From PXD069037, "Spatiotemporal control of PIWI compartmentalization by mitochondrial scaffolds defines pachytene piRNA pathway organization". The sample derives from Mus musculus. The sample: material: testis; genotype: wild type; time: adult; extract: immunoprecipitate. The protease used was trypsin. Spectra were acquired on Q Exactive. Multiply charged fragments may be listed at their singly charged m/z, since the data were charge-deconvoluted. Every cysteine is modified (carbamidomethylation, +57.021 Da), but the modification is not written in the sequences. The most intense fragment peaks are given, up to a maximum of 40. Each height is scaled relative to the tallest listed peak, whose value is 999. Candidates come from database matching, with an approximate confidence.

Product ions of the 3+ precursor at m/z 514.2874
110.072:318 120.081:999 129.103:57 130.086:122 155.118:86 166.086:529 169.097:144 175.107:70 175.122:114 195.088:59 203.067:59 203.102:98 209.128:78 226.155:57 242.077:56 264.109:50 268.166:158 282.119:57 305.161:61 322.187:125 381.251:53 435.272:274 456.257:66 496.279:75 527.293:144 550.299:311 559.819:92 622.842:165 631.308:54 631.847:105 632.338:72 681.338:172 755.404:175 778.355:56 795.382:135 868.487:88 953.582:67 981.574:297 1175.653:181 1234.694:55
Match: LRGEALDLLHGSLF - 99%
Modifications: none | Precursor mass error: -0.4 ppm | Backbone bonds with an ion: 9 of 13 | From protein: L-lactate dehydrogenase C chain (Ldhc, P00342) | Protein positions: 58-71 | Residues whose order the peaks leave open: L1-E4, L6-D7
Annotation:
110.07 → immonium H
120.08 → immonium F
166.09 → y1
195.09 → internal HG
264.11 → internal HGS-H2O
282.12 → internal HGS
456.26 → b4
527.29 → b5
559.82 → b10 2+
622.84 → b12-H2O 2+
631.85 → b12 2+
755.40 → b7
868.49 → b8
953.58 → a9
981.57 → b9
1175.65 → b11